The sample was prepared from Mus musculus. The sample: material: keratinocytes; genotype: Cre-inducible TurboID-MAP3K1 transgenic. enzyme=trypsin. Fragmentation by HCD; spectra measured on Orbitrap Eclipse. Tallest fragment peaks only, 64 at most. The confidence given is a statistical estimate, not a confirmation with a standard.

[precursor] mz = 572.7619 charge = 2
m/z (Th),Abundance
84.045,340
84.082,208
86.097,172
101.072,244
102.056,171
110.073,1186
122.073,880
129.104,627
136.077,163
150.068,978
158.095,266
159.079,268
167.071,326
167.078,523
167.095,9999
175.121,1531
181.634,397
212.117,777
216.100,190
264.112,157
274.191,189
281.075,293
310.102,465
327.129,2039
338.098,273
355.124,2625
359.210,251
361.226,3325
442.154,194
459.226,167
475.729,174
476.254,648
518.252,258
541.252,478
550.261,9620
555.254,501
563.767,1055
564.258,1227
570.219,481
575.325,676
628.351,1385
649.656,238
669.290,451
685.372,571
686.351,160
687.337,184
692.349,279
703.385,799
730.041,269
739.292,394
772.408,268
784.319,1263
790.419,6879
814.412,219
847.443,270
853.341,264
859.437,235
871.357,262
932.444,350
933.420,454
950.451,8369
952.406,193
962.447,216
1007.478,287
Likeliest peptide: H[+57.0215]C[+57.0215]SQVDSVR, toss-up or [+57.0215]-HC[+57.0215]SQVDSVR, long shot
Protein match: Src substrate cortactin (Cttn, Q60598)
Protein positions: 111-119
Measured neutral mass: 1143.509 Da
Fragment ions, taking the likeliest candidate: 84.045 (Imm-Q-NH3); 101.072 (Imm-Q); 110.073 (Imm-H); 158.095 (y1-NH3); 167.095 (a1); 175.121 (y1); 216.100 (internal SQ); 274.191 (y2); 327.129 (a2); 355.124 (b2); 361.226 (y3); 442.154 (b3); 459.226 (y4-NH3); 475.729 (y8^2); 476.254 (y4); 563.767 (precursor-H2O^2); 564.258 (precursor-NH3^2); 570.219 (b4); 575.325 (y5); 669.290 (b5); 685.372 (y6-H2O); 686.351 (y6-NH3); 703.385 (y6); 772.408 (y7-H2O); 784.319 (b6); 790.419 (y7); 853.341 (b7-H2O); 871.357 (b7); 932.444 (y8-H2O); 933.420 (y8-NH3); 950.451 (y8); 952.406 (b8-H2O)